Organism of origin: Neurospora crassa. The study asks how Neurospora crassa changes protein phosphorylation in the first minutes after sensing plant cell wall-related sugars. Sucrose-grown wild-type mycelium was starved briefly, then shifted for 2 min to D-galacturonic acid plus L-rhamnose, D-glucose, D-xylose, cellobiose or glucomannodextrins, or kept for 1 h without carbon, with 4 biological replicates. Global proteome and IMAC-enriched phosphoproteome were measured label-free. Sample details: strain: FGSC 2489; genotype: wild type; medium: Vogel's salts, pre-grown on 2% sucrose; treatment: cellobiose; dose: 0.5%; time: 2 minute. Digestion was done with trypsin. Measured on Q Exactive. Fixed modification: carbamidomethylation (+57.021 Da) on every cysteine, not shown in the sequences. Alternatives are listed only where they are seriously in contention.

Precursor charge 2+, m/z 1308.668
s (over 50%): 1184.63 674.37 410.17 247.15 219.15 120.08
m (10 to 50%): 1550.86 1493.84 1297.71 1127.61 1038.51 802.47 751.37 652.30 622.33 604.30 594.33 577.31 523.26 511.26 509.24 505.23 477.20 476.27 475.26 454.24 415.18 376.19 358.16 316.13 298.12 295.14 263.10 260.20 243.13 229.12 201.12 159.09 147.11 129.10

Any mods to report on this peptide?
None to report.

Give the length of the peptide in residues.
23 residues.

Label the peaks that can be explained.
147.11 y1
260.20 y2
476.27 y4
674.37 y6
802.47 y7
1127.61 y10
1184.63 y11
1297.71 y12
1493.84 y14
1550.86 y15
247.15 b2
509.24 b4
622.33 b5
751.37 b6
129.10 y1-H2O
219.15 a2
594.33 a5
201.12 internal-DL-CO
229.12 internal-DL
243.13 internal-LE
263.10 internal-FD
295.14 internal-FF
298.12 internal-EW-H2O
316.13 internal-EW
358.16 internal-DLE
376.19 internal-FDL
410.17 internal-FFD
415.18 internal-PTSE
454.24 internal-PNNK
505.23 internal-FDLE
523.26 internal-FFDL
120.08 Imm-F
159.09 Imm-W

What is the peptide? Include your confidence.
VFFDLEWEGPVLGPNNKPTSEIK
Match confidence: 99%

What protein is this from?
Peptidyl-prolyl cis-trans isomerase, mitochondrial (csr-1, P10255), residues 47 to 69.

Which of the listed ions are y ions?
y1, y2, y4, y6, y7, y10, y11, y12, y14 and y15.

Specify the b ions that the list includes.
b2, b4, b5 and b6.

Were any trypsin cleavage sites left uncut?
Count: 0.